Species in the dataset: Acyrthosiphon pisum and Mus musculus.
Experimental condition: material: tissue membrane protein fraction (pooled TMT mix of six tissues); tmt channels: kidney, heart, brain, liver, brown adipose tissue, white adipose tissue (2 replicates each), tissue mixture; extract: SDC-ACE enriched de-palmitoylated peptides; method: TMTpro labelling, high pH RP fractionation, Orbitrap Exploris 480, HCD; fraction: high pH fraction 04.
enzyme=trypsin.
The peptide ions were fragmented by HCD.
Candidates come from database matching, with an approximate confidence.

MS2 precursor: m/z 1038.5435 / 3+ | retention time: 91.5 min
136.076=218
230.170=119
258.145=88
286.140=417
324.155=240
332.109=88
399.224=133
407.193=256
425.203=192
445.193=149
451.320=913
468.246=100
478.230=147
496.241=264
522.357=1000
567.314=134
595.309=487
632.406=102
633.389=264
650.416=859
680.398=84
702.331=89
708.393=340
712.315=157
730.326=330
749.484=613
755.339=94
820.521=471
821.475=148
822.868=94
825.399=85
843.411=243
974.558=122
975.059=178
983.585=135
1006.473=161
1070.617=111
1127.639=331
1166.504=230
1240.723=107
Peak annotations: y1 +K(tmtpro) 451.320 | y2 +A 522.357 | y3 +Q 650.416 | y4 +V 749.484 | y5 +A 820.521 | y6 +Y 983.585 | y7 +S 1070.617 | y8 +G 1127.639 | y9 +L 1240.723 | y16++ 974.558 | b3 +DGI 286.140 | b4 +L 399.224 | b7 +SDE 730.326 | b8 +I 843.411 | b9 +Y 1006.473 | b10 +C(cam) 1166.504 | y3-H2O 632.406 | y3-NH3 633.389 | b5-H2O 468.246 | b7-H2O 712.315 | b8-H2O 825.399 | a3 258.145 | a7 702.331 | internal PPE 324.155 | internal SDE 332.109 | internal PPET 425.203 | internal LSDE 445.193 | internal PPETA 496.241 | internal PPETAV 595.309 | imm. Y 136.076 | y16++ M+1 975.059
Assignment: DGILSDEIYC(cam)PPETAVLLGSYAVQAK(tmtpro) (confidence 99%)
Theoretical neutral mass: 3112.5963 Da
Error: +4.0 ppm
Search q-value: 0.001
From protein: Ezrin (Ezr, P26040)
Position in protein: 108-133
Neutral mass: 3112.609 Da
Stretches of unproven order: D1-I3, S5-E7, P11-L17